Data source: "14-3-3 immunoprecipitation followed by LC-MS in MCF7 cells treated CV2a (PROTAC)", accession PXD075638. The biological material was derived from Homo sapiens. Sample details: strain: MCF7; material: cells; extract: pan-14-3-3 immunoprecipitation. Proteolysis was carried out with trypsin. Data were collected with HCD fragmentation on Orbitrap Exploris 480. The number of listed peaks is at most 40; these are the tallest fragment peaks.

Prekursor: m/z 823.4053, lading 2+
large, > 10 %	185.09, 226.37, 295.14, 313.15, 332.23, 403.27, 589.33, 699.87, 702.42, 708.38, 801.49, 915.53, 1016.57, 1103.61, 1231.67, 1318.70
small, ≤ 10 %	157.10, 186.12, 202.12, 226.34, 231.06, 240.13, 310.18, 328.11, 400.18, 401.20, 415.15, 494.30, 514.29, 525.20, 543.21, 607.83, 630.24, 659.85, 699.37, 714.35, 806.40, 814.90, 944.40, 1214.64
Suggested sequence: DDPSQSTNVLGEAK(cam)K - low / DDPSQSTNVLGEAKK(cam) - very low
Ions assigned (first sequence): 157.10 PS-CO internal; 185.09 PS internal; 231.06 b2; 295.14 PSQ-H2O internal; 313.15 PSQ internal; 328.11 b3; 332.23 y2; 400.18 PSQS internal; 403.27 y3; 415.15 b4; 514.29 y4-H2O; 525.20 b5-H2O; 543.21 b5; 589.33 y5; 607.83 y11-NH3^2+; 630.24 b6; 659.85 y12^2+; 699.37 y13-H2O^2+; 699.87 y13-NH3^2+; 702.42 y6; 708.38 y13^2+; 801.49 y7; 814.90 precursor-NH3^2+; 915.53 y8; 944.40 b9; 1016.57 y9; 1103.61 y10; 1214.64 y11-NH3; 1231.67 y11; 1318.70 y12